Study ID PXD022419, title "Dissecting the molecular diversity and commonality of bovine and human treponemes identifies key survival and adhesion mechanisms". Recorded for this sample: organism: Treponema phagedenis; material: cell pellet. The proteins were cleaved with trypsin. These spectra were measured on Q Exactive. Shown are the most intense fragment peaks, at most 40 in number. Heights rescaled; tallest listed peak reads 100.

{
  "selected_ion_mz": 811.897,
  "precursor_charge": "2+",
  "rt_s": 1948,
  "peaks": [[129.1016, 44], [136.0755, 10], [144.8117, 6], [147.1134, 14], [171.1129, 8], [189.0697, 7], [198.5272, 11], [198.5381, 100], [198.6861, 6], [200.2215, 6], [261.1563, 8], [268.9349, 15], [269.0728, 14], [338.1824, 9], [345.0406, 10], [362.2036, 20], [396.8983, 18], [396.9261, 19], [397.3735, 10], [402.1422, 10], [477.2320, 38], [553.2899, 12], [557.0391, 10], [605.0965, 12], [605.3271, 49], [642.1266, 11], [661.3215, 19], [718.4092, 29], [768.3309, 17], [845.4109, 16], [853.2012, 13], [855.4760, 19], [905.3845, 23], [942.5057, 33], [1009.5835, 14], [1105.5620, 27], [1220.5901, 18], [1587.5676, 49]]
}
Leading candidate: LGMTDYSHLKDTNK
Reliability: near certain, 99%
Not ruled out: none
Modifications: none
Calculated monoisotopic mass: 1621.7770 Da
Intensity explained: 53%
Bond coverage: 12 of 13
Protein: DNA-directed RNA polymerase subunit alpha (rpoA, A0A0B7GX48)
Protein positions: 327-340
Order not fixed by the main ion series: L1-G2
Fragment matches: 605.3271: y5, 129.1016: y1-H2O, 477.2320: y4, 942.5057: y8, 718.4092: y6, 1105.5620: y9, 905.3845: b8, 362.2036: y3, 661.3215: y11²⁺, 855.4760: y7, 1220.5901: y10, 768.3309: b7, 147.1134: y1, 553.2899: y9²⁺, 136.0755: immonium Y, 338.1824: int SHL, 261.1563: y2, 171.1129: b2, 189.0697: int GM